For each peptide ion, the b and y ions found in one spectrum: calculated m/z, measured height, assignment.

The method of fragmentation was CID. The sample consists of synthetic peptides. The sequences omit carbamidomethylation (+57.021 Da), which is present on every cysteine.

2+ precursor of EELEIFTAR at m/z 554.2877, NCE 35
175.119 15 y1
246.156 82 y2
259.092 41 b2
304.182 1 y5++
347.204 330 y3
368.703 3 y6++
372.177 20 b3
425.245 91 y7++
489.766 1 y8++
494.272 999 y4
501.219 36 b4
607.356 515 y5
614.303 60 b5
736.399 168 y6
761.372 23 b6
849.483 111 y7
862.419 8 b7
933.456 6 b8
978.525 2 y8

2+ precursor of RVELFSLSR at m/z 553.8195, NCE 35
175.119 296 y1
256.177 92 b2
262.151 64 y2
305.171 4 y5++
323.190 7 b5++
375.235 66 y3
385.219 599 b3
423.248 5 b7++
426.235 5 y7++
462.267 160 y4
466.764 62 b8++
498.303 182 b4
609.336 275 y5
645.372 430 b5
722.420 999 y6
732.404 453 b6
845.488 699 b7
851.462 539 y7
932.520 727 b8
950.531 904 y8

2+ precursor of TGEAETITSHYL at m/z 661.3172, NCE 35
288.119 147 b3
295.165 142 y2
359.156 142 b4
367.198 12 y6++
432.224 187 y3
482.243 7 y8++
488.199 226 b5
514.238 247 b10++
517.761 49 y9++
519.256 330 y4
582.283 496 y10++
589.246 155 b6
595.770 366 b11++
610.793 22 y11++
620.304 999 y5
702.330 229 b7
733.388 370 y6
803.378 123 b8
834.436 738 y7
890.410 37 b9
963.478 443 y8
1027.469 383 b10
1034.515 348 y9
1163.558 51 y10
1190.532 29 b11
1220.579 8 y11